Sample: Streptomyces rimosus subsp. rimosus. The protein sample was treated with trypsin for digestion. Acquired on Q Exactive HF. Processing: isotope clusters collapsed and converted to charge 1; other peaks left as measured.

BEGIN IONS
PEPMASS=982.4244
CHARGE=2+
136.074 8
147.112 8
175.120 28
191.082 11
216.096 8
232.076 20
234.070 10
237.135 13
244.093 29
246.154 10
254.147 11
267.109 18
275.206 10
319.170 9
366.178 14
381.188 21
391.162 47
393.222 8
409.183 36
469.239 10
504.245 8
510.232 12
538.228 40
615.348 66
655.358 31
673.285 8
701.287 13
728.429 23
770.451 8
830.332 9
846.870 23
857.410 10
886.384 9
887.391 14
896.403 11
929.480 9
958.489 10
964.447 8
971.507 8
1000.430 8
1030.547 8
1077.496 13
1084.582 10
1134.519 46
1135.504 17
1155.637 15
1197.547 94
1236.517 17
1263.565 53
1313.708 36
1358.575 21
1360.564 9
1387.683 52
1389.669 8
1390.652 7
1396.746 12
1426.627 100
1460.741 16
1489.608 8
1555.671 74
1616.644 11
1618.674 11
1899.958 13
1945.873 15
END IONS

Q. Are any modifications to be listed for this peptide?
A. None.

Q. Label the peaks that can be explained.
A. y1 175.120, y2 246.154, y3 393.222, y5 655.358, y7 857.410, y9 1077.496, y10 1134.519, y11 1263.565, y12 1426.627, y13 1555.671, y14++ 846.870, y15++ 896.403, b4 409.183, b5 538.228, b6 701.287, b7 830.332, y15-H2O++ 887.391, a4 381.188, a5 510.232, EGG internal 244.093, VHE internal 366.178, immonium Y 136.074

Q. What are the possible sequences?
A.
- GDVHEYEGGYSDYVFAR, 99%

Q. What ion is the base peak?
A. Peak at m/z 1426.627, assigned y12: the last 12 residues (YEGGYSDYVFAR), charge 1+.